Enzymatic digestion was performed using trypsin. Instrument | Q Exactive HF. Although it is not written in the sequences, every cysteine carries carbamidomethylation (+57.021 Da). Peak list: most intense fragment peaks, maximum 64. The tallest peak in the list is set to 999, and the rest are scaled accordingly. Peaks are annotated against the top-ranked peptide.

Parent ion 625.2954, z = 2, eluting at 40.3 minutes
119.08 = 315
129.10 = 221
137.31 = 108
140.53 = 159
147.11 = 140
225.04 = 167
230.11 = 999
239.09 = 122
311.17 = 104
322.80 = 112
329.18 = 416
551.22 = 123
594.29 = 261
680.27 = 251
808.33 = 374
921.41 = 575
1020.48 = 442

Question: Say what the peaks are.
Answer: b2 (230.11), b3-H2O (311.17), b3 (329.18), y4 (551.22), y5 (680.27), y6 (808.33), y7 (921.41), y8 (1020.48)

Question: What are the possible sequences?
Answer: TQVIQESCER
Estimated probability: 99%

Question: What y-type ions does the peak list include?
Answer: y4, y5, y6, y7 and y8.

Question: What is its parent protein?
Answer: C-X-C chemokine receptor type 1 (CXCR1, P25024), residues 270 to 279.

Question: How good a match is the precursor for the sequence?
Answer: Calculated m/z 625.2957 implies an error of -0.5 ppm.